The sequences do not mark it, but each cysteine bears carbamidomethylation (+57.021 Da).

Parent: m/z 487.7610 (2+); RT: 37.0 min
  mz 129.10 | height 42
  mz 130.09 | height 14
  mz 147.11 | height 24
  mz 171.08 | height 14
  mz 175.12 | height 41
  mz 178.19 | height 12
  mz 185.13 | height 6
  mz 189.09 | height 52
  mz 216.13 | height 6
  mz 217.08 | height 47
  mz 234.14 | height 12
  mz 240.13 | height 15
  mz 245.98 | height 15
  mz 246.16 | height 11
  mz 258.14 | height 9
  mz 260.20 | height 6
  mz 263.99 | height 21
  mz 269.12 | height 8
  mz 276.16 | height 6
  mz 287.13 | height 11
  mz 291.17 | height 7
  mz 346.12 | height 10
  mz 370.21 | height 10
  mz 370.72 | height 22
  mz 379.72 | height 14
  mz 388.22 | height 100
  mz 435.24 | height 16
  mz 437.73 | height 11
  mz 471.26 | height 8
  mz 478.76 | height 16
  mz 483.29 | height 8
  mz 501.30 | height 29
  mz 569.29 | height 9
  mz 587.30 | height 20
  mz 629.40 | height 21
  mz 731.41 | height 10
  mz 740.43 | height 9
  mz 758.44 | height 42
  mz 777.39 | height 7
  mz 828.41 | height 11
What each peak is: y1 147.11, y2 234.14, y3 291.17, y4 388.22, y5 501.30, y6 629.40, y7 758.44, y7^2 379.72, b2 217.08, b3 346.12, b5 587.30, b8 828.41, y1-H2O 129.10, y1-NH3 130.09, y2-H2O 216.13, y4-H2O 370.21, y5-H2O 483.29, y7-H2O 740.43, y7-H2O^2 370.72, y8-H2O^2 435.24, b5-H2O 569.29, a2 189.09, prec-H2O^2 478.76, internal-EK-H2O 240.13, internal-EK 258.14
Rank 1: SEEKLPGSK, probability 99%
Elemental formula: C41H71N11O16
Backbone bonds with an ion: 7 of 8
Protein match: Ankyrin-1 (ANK1, P16157)
Organism: Homo sapiens

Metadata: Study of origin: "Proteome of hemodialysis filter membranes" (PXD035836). Sample species: Homo sapiens. Sample details: material: hemodialysis membrane eluate; clinical group: end stage renal disease; treatment: hemodialysis; extract: chaotropic buffer elution; method: Orbitrap Fusion Lumos. The peptides come from proteins digested with trypsin. MS2 fragmentation method: HCD.